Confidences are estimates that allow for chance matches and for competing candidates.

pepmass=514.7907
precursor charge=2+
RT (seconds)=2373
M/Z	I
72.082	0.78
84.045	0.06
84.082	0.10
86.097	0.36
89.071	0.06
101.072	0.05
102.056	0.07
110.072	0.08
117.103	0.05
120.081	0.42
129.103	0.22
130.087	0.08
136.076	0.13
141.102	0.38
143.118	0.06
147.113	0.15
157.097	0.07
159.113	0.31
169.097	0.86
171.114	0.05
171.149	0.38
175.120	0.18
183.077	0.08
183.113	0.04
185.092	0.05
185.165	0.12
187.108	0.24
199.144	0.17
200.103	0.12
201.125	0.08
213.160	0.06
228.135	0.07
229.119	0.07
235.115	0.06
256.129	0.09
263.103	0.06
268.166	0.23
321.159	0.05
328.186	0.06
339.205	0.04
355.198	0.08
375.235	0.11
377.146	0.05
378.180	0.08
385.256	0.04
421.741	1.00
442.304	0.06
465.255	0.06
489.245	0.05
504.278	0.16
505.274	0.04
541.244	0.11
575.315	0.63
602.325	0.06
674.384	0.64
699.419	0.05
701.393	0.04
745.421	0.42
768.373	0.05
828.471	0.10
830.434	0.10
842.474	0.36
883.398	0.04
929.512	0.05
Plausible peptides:
* VSPAVAESLR (prob. 0.99)
Intensity explained: 65%; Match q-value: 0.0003; Protein: Triosephosphate isomerase (TPI, D7G091); Neutral mass: 1027.567 Da; Stretches of unproven order: S8-L9
Ion assignments: 421.741 is y8++, 169.097 is b2-H2O, 72.082 is immonium V, 674.384 is y6, 575.315 is y5, 745.421 is y7, 842.474 is y8, 86.097 is immonium L/I, 159.113 is a2, 187.108 is b2, 268.166 is int(PAV), 175.120 is y1, 504.278 is y4, 375.235 is y3, 256.129 is int(SPA), 355.198 is b4, 201.125 is int(SL), 102.056 is immonium E, 157.097 is int(SP-CO), 143.118 is int(AV-CO), 84.045 is immonium E-H2O, 465.255 is y9++, 171.114 is int(AV), 185.092 is int(SP), 929.512 is y9, 339.205 is int(PAVA), 183.113 is int(SL-H2O)

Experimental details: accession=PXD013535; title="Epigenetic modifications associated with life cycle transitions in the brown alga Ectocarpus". Sample: Ectocarpus siliculosus. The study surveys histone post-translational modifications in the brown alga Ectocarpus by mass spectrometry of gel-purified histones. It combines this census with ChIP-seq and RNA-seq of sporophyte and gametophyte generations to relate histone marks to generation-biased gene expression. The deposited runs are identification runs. Conditions of this sample: strain: Ec32; material: histones from isolated nuclei; extract: acid-extracted histones, SDS-PAGE gel band, protease digest. Digestion enzyme: trypsin. Acquisition details: instrument Q Exactive HF-X, fragmentation HCD.